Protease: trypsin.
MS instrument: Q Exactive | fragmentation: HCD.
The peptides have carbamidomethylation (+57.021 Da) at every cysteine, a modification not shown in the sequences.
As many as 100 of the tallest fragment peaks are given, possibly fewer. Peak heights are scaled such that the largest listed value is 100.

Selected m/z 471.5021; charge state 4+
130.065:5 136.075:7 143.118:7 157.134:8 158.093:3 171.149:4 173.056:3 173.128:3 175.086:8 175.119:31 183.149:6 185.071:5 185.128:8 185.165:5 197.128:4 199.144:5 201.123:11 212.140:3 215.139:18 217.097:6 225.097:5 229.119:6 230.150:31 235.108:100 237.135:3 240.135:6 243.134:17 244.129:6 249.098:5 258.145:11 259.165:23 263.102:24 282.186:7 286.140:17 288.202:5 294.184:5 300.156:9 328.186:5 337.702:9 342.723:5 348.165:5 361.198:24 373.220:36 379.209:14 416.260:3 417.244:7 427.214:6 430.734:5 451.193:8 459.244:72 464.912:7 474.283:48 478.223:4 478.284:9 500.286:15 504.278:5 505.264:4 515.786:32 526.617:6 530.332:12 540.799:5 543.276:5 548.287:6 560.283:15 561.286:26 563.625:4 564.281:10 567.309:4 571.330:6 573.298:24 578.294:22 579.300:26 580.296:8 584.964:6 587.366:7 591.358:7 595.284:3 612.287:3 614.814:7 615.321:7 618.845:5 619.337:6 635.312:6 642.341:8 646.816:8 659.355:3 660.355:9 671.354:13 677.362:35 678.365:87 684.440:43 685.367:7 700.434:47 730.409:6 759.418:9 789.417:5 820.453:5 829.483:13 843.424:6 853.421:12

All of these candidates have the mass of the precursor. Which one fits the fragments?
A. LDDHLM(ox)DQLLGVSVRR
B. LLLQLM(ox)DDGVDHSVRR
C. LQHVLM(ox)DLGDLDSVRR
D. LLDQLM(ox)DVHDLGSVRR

Option C.

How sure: confident
Peaks accounted for: 158.093 [y1-NH3], 175.119 [y1], 259.165 [y4^2], 286.140 [internal DLG], 361.198 [b3-H2O], 373.220 [y6^2], 379.209 [b3], 427.214 [b7^2], 430.734 [y7^2], 459.244 [y8^2], 478.284 [b4], 500.286 [y4-NH3], 515.786 [y9^2], 573.298 [y10^2], 591.358 [b5], 614.814 [y11-CH4SO^2], 615.321 [y5-NH3], 646.816 [y11^2], 843.424 [y7-NH3], 853.421 [b7]